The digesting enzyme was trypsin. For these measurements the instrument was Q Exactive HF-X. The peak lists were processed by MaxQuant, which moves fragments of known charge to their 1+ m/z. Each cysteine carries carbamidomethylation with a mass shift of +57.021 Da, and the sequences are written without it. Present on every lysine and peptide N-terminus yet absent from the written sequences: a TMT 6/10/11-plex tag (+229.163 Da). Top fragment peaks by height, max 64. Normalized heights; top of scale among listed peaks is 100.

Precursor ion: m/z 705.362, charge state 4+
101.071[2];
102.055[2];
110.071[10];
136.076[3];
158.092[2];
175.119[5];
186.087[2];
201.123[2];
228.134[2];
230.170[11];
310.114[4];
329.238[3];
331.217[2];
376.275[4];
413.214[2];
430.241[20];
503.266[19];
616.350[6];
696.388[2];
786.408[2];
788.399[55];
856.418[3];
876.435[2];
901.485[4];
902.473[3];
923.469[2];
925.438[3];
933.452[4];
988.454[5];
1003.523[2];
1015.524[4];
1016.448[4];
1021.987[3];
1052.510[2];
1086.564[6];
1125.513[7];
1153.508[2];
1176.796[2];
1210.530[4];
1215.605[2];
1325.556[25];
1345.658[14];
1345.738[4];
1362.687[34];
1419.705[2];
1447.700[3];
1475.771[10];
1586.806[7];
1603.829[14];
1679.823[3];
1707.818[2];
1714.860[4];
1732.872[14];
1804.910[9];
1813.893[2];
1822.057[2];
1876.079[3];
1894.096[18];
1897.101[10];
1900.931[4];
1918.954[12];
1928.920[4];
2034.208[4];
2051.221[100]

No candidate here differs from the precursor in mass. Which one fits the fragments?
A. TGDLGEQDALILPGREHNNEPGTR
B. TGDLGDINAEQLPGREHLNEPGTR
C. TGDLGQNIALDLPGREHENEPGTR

Choice B (TGDLGDINAEQLPGREHLNEPGTR). Count of matched b and y ions: 5 for A, 17 for B and 5 for C.

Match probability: 0.99
Identified fragments:
| m/z | ion |
|---|---|
| 175.12 | y1 |
| 430.24 | y4 |
| 786.41 | y7 |
| 923.47 | y8 |
| 1052.51 | y9 |
| 1362.69 | y12 |
| 1475.77 | y13 |
| 1603.83 | y14 |
| 1732.87 | y15 |
| 331.22 | b1 |
| 503.27 | b3 |
| 616.35 | b4 |
| 788.40 | b6 |
| 901.49 | b7 |
| 1015.52 | b8 |
| 1086.56 | b9 |
| 1215.61 | b10 |
| 158.09 | y1-NH3 |
| 413.21 | y4-NH3 |
| 1345.66 | y12-NH3 |
| 1586.81 | y14-NH3 |
| 1714.86 | y15-H2O |
| 1900.93 | y17-NH3 |
| 186.09 | NA internal |
| 228.13 | IN internal |
| 101.07 | imm Q |
| 102.06 | imm E |
| 110.07 | imm H |
| 230.17 | tag ion |